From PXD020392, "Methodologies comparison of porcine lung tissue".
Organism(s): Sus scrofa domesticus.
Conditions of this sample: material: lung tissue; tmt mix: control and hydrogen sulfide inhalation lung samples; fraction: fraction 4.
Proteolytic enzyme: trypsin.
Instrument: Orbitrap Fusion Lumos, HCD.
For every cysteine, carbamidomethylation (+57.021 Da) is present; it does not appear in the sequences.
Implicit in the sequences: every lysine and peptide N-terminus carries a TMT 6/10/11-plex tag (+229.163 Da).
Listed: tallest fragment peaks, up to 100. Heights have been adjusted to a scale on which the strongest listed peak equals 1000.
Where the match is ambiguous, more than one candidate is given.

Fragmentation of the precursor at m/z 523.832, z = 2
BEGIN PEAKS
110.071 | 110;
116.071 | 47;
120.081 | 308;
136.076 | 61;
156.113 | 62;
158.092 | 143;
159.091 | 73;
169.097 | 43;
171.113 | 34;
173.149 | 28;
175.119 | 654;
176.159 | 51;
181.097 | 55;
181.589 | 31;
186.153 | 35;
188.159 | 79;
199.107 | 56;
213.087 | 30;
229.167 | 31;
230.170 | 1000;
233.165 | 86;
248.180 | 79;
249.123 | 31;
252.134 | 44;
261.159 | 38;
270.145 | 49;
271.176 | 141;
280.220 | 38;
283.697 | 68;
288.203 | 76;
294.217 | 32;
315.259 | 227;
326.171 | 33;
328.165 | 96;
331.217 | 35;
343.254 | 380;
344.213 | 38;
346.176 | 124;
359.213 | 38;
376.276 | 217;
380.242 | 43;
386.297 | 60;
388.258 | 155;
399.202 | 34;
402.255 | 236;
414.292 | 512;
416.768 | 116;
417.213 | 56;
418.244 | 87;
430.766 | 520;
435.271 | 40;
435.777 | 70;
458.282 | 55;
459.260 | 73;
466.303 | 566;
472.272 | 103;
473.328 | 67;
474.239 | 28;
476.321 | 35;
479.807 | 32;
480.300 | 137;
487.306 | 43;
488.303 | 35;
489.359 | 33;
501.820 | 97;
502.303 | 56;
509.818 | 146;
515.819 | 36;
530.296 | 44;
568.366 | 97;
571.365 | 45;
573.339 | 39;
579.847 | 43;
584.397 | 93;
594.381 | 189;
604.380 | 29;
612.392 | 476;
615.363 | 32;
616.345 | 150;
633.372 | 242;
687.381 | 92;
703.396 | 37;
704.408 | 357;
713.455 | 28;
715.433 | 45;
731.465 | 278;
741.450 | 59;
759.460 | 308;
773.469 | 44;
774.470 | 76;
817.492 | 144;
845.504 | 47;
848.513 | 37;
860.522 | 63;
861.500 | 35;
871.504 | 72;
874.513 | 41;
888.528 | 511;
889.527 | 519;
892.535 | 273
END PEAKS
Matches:
1. IAPTFLR	firm, 98%
Calculated mass: 1045.6487 Da
Share of listed intensity explained: 50%
Bond coverage: 5 of 6
Neutral mass: 1045.649 Da
Peak assignments: y1 = 175.119, y2 = 288.203, y3 = 435.271, y5 = 633.372, y6 = 704.408, b1 = 343.254, b2 = 414.292, b4 = 612.392, b5 = 759.460, y1-NH3 = 158.092, y2-NH3 = 271.176, y3-NH3 = 418.244, y5-H2O = 615.363, y5-NH3 = 616.345, y6-NH3 = 687.381, b4-H2O = 594.381, b5-H2O = 741.450, a1 = 315.259, a2 = 386.297, a4 = 584.397, a5 = 731.465, internal APT-H2O = 252.134, internal APT = 270.145, internal PTF-H2O = 328.165, internal PTF = 346.176, internal APTF = 417.213, internal PTFL = 459.260, immonium F = 120.081, cleaved tag = 230.170